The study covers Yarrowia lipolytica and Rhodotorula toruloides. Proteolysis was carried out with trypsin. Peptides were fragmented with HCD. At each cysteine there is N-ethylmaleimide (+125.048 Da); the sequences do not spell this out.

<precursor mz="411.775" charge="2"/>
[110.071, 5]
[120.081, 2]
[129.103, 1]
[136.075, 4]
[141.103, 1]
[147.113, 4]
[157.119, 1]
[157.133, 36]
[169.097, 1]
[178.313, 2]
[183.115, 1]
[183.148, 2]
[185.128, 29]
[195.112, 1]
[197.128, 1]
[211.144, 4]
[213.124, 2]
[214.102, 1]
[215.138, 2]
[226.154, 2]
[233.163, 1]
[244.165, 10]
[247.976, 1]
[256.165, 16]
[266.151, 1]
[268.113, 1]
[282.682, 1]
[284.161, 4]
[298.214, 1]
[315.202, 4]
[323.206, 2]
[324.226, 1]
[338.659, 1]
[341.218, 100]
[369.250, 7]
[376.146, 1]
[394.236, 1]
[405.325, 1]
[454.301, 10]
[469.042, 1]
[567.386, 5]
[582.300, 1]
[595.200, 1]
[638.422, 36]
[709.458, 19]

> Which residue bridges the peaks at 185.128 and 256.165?
The gap comes to 71.037. The residue that fits is alanine (A), residue mass 71.037.

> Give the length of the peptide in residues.
Number of residues: 8.

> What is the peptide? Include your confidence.
  LAALIPPK, probability 0.99

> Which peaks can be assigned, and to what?
129.103,y1-H2O
147.113,y1
157.133,a2
183.148,internal-IP-CO
185.128,b2
195.112,internal-PP
211.144,internal-IP
226.154,y2-H2O
244.165,y2
256.165,b3
298.214,internal-ALI
323.206,y3-H2O
324.226,internal-LIP
341.218,y3
369.250,b4
454.301,y4
567.386,y5
638.422,y6
709.458,y7

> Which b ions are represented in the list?
b2, b3 and b4.

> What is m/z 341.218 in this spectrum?
The signal at m/z 341.218 is annotated y3: the last 3 residues (PPK), charge 1+.

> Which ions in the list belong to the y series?
y1, y2, y3, y4, y5, y6 and y7.

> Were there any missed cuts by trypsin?
There are none.